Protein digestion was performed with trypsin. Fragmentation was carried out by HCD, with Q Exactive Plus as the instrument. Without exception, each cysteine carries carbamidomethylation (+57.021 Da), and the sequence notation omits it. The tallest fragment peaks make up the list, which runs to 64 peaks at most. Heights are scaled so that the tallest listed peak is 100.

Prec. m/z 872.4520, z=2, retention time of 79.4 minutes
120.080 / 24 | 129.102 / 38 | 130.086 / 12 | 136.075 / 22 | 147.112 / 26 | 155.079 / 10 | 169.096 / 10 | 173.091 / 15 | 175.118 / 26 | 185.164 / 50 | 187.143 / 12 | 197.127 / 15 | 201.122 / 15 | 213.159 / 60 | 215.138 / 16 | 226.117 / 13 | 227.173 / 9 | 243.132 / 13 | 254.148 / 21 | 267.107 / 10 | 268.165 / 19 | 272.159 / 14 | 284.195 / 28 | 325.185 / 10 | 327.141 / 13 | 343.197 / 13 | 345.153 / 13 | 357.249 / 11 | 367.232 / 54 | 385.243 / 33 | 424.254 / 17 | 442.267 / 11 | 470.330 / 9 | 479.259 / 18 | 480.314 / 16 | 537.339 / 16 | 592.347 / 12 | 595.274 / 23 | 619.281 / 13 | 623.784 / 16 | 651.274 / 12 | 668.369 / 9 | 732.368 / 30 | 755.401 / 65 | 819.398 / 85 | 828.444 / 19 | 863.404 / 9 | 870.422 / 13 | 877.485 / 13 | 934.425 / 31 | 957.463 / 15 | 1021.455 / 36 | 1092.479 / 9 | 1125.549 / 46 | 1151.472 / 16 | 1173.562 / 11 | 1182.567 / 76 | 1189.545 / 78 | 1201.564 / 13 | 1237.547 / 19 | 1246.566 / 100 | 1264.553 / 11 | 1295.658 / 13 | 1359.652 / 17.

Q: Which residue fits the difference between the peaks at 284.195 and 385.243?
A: Observed 101.048, residue mass 101.048, matched to threonine (T).

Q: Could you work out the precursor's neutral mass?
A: 1742.889 Da [(m/z − 1.00728) × 2].

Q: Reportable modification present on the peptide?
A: Yes: deamidation on N10 and oxidation on M14.

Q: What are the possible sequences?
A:
1. IVATLGPASN(+0.98)SPEM(+15.99)LAR | 95%
2. IVATLGPASN(+0.98)SP(+15.99)EMLAR | 5%
These differ only in where the modification sits.

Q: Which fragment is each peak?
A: int GP = 155.079, int PA = 169.096, int AT = 173.091, y(1) = 175.118, a(2) = 185.164, int TL-CO = 187.143, int TL-H2O = 197.127, b(2) = 213.159, int TL = 215.138, int GPA = 226.117, int VAT-H2O = 254.148, int LGP = 268.165, int VAT = 272.159, b(3) = 284.195, int ATLG = 343.197, a(4) = 357.249, b(4)-H2O = 367.232, b(4) = 385.243, b(5)-H2O = 480.314, b(6)-H2O = 537.339, y(11)(2+) = 595.274, y(12)(2+) = 623.784, y(6)-CH4SO = 668.369, y(6) = 732.368, y(7)-CH4SO = 755.401, y(7) = 819.398, y(8)-CH4SO = 870.422, y(8) = 934.425, y(9)-CH4SO = 957.463, y(9) = 1021.455, y(11)-CH4SO = 1125.549, y(12)-CH4SO = 1182.567, y(11) = 1189.545, y(12) = 1246.566, y(13)-CH4SO = 1295.658, y(13) = 1359.652

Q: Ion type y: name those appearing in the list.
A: y1, y6, y7, y8, y9, y11, y12 and y13.